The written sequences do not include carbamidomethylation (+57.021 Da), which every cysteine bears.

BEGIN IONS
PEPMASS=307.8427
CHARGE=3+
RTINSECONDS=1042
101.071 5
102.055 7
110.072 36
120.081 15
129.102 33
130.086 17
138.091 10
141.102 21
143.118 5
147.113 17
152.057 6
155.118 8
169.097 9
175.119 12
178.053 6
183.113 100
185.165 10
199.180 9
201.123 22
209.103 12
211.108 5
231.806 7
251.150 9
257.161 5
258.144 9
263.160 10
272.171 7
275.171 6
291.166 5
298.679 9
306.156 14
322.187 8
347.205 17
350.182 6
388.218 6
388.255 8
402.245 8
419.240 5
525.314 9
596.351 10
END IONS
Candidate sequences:
1) EVPAHLQK 0.99
Matched intensity: 52%; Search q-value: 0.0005; Neutral mass: 920.506 Da; Order not fixed by the main ion series: E1-V2
Identified fragments: {"101.071": "immonium Q", "102.055": "a_1", "110.072": "immonium H", "129.102": "y_1-H2O", "130.086": "y_1-NH3", "138.091": "y_2 2+", "147.113": "y_1", "201.123": "a_2", "211.108": "b_2-H2O", "231.806": "y_6 3+", "257.161": "y_2-H2O", "258.144": "y_2-NH3", "263.160": "y_4 2+", "275.171": "y_2", "298.679": "y_5 2+", "306.156": "int PAH", "322.187": "int AHL", "347.205": "y_6 2+", "388.255": "y_3", "419.240": "int PAHL", "525.314": "y_4", "596.351": "y_5"}

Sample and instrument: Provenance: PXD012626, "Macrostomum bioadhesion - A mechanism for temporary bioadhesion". The sample comes from Macrostomum lignano. The proteins had been digested by trypsin. Peptides were fragmented with HCD and the spectra were recorded on Q Exactive.